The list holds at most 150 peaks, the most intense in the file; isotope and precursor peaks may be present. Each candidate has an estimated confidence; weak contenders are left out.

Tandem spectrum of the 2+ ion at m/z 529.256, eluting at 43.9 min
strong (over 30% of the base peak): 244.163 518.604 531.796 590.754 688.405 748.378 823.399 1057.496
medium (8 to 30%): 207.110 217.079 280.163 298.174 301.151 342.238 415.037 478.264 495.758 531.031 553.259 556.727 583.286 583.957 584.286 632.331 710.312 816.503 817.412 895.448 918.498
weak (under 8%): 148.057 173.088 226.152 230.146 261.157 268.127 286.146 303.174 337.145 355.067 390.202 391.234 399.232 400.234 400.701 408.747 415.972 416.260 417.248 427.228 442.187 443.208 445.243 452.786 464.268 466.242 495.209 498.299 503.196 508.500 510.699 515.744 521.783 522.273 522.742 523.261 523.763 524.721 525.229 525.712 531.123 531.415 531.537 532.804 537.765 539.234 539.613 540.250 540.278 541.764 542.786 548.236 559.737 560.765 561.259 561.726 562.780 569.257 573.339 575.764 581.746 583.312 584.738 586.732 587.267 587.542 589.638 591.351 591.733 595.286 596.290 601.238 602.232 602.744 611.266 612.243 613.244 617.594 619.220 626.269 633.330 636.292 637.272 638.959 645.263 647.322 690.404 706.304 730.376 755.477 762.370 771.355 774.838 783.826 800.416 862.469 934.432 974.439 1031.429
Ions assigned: y4 466.242, y5 +E 595.286, y6 +D 710.312, y7 +L 823.399, parent 1057.496, y5+i 596.290
Top candidate: AYLDEYGAR (highly likely, 90%)
Formula: C47H68N12O16 | Backbone bonds with an ion: 4 of 8 | Measured neutral mass: 1056.497 Da | Residues the ladder does not order: A1-Y2, Y6-R9

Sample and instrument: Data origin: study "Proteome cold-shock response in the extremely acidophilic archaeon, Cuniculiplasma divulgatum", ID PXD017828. Material from Cuniculiplasma divulgatum was analysed. Sample details: strain: S5 (JCM 30642T); material: cells; medium: modified DSMZ medium 88. The enzyme used for digestion was trypsin.